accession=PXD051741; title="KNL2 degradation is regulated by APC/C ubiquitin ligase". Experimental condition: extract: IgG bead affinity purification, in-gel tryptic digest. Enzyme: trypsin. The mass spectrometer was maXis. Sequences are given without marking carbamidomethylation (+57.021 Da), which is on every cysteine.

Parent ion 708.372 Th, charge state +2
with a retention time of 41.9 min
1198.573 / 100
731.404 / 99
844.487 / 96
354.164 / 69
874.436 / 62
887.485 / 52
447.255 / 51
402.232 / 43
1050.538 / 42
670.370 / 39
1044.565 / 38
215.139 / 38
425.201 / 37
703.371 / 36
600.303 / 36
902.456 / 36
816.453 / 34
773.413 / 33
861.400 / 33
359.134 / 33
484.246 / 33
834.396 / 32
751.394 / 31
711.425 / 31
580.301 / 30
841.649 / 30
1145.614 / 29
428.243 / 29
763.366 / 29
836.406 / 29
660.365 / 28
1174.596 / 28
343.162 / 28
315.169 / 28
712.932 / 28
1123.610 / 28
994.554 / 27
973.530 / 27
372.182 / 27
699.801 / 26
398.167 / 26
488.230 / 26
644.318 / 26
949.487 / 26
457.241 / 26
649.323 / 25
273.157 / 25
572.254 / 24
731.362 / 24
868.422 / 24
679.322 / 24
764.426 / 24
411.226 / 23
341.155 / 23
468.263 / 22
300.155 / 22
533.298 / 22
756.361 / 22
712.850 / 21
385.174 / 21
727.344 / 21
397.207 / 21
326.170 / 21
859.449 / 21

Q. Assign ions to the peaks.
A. [(731.404, "y8"), (844.487, "y9"), (354.164, "b3-H2O"), (447.255, "y5"), (1044.565, "y11"), (215.139, "a2"), (425.201, "b4-H2O"), (660.365, "y7"), (973.530, "y10"), (572.254, "b5")]

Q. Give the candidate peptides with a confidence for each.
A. ELEAELANVTAGAK
How sure: 0.99
Could also be: nothing close

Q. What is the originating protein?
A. Protein MOR1 (MOR1, Q94FN2), residues 220 to 233; number of other genes with the same peptide: 2.

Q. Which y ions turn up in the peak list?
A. y5, y7, y8, y9, y10 and y11.

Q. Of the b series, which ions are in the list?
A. b5.

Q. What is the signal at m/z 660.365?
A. The signal at m/z 660.365 is annotated y7: the last 7 residues (NVTAGAK), charge 1+.